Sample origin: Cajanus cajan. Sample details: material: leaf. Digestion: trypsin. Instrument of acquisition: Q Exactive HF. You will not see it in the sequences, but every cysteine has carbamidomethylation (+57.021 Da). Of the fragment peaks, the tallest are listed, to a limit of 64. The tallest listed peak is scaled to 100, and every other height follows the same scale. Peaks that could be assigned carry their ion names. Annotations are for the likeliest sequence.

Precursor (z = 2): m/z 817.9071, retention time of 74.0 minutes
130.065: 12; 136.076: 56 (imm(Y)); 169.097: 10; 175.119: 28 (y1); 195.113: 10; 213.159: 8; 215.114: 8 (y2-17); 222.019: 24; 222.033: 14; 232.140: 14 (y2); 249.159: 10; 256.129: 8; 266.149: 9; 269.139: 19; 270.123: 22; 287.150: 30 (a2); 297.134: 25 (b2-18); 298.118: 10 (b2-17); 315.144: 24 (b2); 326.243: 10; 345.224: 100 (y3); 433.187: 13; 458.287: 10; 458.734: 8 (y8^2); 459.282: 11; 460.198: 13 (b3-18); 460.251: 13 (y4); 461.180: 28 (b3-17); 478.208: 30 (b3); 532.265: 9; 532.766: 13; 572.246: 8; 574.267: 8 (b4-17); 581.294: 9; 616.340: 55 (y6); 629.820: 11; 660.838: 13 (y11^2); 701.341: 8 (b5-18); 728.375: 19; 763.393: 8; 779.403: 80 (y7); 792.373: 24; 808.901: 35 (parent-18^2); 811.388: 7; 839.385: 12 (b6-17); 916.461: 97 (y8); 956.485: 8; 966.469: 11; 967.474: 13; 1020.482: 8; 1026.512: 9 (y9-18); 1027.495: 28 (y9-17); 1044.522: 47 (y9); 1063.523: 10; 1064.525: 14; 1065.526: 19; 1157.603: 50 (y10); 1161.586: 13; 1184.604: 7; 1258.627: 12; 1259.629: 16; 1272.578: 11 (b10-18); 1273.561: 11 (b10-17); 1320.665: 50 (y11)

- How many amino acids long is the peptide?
  Peptide length = 13 residues.

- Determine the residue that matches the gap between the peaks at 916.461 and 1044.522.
  Gap: 128.061 | Match: glutamine (Q) | Residue mass: 128.059

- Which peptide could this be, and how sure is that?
  QWYLQHYGVDIGR 99%